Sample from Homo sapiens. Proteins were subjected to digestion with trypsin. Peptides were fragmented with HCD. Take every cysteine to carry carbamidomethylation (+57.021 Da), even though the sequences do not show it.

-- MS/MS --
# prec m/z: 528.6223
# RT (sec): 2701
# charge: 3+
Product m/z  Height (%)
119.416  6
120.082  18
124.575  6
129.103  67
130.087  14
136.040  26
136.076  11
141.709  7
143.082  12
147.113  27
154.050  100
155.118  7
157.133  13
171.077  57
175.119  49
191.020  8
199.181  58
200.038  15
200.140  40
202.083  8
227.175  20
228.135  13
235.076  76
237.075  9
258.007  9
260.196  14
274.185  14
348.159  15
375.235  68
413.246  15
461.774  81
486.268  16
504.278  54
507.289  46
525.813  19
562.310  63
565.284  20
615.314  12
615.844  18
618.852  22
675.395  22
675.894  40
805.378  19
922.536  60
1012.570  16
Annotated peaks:
* 147.113 = y1
* 260.196 = y2
* 413.246 = y7++
* 922.536 = y8
* 461.774 = y8++
* 562.310 = y10++
* 618.852 = y11++
* 675.395 = y12++
* 235.076 = b2
* 348.159 = b3
* 129.103 = y1-H2O
* 130.087 = y1-NH3
* 171.077 = b2-CH4SO
* 507.289 = precursor-CH4SO+++
Match: SM[Oxidation]LLSNPHDLSLLK
Estimated confidence: very strong
Alternatives: none
Molecular formula: C69H118N18O22S
From protein: Protein DDI1 homolog 1 (DDI1, Q8WTU0)
Protein positions: 148-161
Organism: Homo sapiens
Order not fixed by the main ion series: S1-M2, S5-N6, H8-L12